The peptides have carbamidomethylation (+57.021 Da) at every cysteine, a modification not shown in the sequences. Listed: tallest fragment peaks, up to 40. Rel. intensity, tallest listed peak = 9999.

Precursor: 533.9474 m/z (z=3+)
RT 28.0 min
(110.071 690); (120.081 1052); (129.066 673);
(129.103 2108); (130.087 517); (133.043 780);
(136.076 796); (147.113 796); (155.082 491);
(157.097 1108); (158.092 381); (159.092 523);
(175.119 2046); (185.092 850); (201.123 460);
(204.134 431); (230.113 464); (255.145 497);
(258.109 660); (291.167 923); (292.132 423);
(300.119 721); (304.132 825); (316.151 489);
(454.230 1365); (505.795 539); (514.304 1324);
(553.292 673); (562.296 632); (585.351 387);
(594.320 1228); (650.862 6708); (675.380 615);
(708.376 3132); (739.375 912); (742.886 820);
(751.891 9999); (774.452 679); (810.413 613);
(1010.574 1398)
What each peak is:
- imm. C(cam), 133.043
- a2, 157.097
- y1-NH3, 158.092
- y1, 175.119
- b2, 185.092
- int. LS, 201.123
- int. TQ, 230.113
- b3, 300.119
- int. SDL, 316.151
- b8-H2O++, 454.230
- y9-NH3++, 505.795
- y9++, 514.304
- y5, 562.296
- y10++, 594.320
- y11++, 650.862
- y6, 675.380
- y12++, 708.376
- y13-H2O++, 742.886
- y13++, 751.891
- y7, 774.452
- y9-NH3, 1010.574
ID: PSDLCPRVLSTQAR
Confidence in the match: near certain
Calculated mass: 1598.8199 Da; Precursor error: +0.3 ppm; Backbone bonds with an ion: 9 of 13; Precursor neutral mass: 1598.820 Da

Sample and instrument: The sample: run type: standard. Fragmentation | HCD. The peptides are synthetic standards.